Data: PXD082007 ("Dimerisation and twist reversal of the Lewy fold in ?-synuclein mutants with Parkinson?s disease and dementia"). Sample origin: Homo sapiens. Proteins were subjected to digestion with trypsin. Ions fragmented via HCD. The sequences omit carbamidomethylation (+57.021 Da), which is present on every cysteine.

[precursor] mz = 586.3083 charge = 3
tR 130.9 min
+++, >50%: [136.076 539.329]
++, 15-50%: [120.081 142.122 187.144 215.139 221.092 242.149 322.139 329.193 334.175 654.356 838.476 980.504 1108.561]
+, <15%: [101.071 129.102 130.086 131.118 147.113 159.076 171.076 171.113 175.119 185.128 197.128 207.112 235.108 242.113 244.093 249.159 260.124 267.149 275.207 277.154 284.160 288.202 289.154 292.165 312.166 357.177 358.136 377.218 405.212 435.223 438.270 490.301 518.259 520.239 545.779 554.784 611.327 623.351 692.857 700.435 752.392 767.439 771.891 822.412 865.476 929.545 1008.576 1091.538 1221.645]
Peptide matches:
1) ITSAYLQDIENAYKK, 0.99
Modifications: none
Elemental formula: C79H125N19O26
Precursor error: -0.7 ppm
Share of listed intensity explained: 49%
Cleavages seen: 12 of 14
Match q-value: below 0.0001
Source protein: NADH dehydrogenase [ubiquinone] 1 alpha subcomplex subunit 10, mitochondrial (NDUFA10, O95299)
Protein positions: 229-243
What each peak is: y1 147.113; y2 275.207; y3 438.270; y5 623.351; y6 752.392; y7 865.476; y8 980.504; y9 1108.561; y9²⁺ 554.784; y10 1221.645; y10²⁺ 611.327; y11²⁺ 692.857; y13²⁺ 771.891; y14²⁺ 822.412; b2 215.139; y1-H2O 129.102; y1-NH3 130.086; y9-NH3 1091.538; y9-H2O²⁺ 545.779; b2-H2O 197.128; b3-H2O 284.160; b5-H2O 518.259; a2 187.144; internal-TSA-H2O 242.113; internal-TSA 260.124; internal-SAY 322.139; internal-LQD 357.177; internal-SAYL 435.223; internal-YLQD 520.239; imm(Q) 101.071; imm(Y) 136.076
Apparently also in the isolation window: YGLALDPIPGR, 2+, precursor 586.33. Ions: y1 175.119; b2 221.092; y3 329.193; b3 334.175; b4 405.212; y5 539.329; y6 654.356; y7 767.439; y8 838.476; y10 1008.576